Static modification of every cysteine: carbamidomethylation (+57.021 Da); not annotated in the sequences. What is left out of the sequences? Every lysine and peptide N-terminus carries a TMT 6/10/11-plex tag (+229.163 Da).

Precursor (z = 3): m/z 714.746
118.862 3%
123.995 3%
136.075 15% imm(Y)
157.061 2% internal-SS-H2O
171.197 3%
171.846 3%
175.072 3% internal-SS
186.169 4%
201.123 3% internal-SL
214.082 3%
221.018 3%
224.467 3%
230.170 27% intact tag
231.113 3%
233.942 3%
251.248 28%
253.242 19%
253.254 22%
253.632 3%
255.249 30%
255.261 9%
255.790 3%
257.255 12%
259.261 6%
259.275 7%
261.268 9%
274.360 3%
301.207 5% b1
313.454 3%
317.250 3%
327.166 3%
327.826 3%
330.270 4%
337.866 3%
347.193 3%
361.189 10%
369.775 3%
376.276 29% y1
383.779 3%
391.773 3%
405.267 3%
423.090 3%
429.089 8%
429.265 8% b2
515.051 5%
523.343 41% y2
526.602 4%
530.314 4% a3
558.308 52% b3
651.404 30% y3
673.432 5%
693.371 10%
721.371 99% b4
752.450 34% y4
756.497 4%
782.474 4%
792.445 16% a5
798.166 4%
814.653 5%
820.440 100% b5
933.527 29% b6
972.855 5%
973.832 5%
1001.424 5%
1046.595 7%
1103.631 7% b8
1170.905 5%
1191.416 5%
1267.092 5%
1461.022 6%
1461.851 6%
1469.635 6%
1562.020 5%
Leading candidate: AQEYVILGSSLTQFK [99%]
Modified residues: only the fixed ones; Molecular formula: C93[13C]8H162N20[15N]2O28; Calculated mass: 2141.2138 Da; Bond coverage: 11 of 14; From protein: Collagen, type VI, alpha 1 (A0A3Q2E7W9); Taxon: Cyprinodon variegatus; Precursor neutral mass: 2141.216 Da; Stretches of unproven order: L7-G8, S9-L11

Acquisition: This sample is of Cyprinodon variegatus origin. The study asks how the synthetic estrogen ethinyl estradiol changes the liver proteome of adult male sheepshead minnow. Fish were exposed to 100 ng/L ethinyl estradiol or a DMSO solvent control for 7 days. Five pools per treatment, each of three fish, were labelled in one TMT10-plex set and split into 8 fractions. Sample conditions: run type: fraction series; material: liver; sex: male; TMT mix: 5 ethinyl estradiol 100 ng/L pools and 5 solvent control (DMSO) pools; time: 7 days exposure. The protease here was trypsin. Instrument for these spectra: LTQ Orbitrap Elite.